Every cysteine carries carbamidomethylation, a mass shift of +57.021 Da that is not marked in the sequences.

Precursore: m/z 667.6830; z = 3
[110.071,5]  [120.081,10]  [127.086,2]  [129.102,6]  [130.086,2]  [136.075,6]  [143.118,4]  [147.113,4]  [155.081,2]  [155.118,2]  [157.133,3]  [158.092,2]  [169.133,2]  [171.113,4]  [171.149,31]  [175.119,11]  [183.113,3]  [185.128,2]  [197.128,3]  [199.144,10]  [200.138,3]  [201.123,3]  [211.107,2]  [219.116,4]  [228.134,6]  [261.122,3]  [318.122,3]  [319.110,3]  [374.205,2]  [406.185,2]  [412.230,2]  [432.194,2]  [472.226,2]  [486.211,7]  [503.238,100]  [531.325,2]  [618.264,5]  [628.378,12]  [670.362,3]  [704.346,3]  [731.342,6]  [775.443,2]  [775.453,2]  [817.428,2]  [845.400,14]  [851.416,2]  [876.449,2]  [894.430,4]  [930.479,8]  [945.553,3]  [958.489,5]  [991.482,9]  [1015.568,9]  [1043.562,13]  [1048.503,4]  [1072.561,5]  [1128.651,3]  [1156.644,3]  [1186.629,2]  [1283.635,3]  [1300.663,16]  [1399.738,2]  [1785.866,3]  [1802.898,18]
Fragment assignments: 175.119 -> y1 +R, 406.185 -> y3 +AC, 503.238 -> y4 +P, 618.264 -> y5 +D, 731.342 -> y6 +L, 845.400 -> y7 +N, 1802.898 -> y15, 199.144 -> b2 +VV, 670.362 -> b6, 930.479 -> b8 +PY, 1043.562 -> b9 +L, 1156.644 -> b10 +I, 158.092 -> y1-NH3, 318.122 -> y2-NH3, 486.211 -> y4-NH3, 1785.866 -> y15-NH3, 171.149 -> a2, 1015.568 -> a9, 1128.651 -> a10, 200.138 -> internal-IN-CO, 228.134 -> internal-IN, 261.122 -> internal-PY, 374.205 -> internal-PYL, 472.226 -> internal-NNSR, 136.075 -> Imm-Y
Possible peptides:
  VVNNSRPYLINLDPACR 0.99
PTMs: only the fixed ones | Chemical formula: C86H141N27O26S | Calculated monoisotopic mass: 2000.0262 Da | Bond coverage: 10 of 16 | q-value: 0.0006 | Observed mass: 2000.027 Da | Stretches of unproven order: N3-R6, P7-Y8, A15-C16

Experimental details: Organisms in this study: Spodoptera frugiperda and Trichoplusia ni. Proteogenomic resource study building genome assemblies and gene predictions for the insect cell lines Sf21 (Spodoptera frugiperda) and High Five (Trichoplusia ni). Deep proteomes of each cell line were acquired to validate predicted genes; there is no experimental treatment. Sample conditions: strain: Sf21; material: cells; extract: tryptic peptides, high pH reversed-phase prefractionated; method: MaxQuant Andromeda peak list, HCD FTMS. Digestion enzyme: trypsin. The software merged each recognised isotope cluster into one peak at charge 1.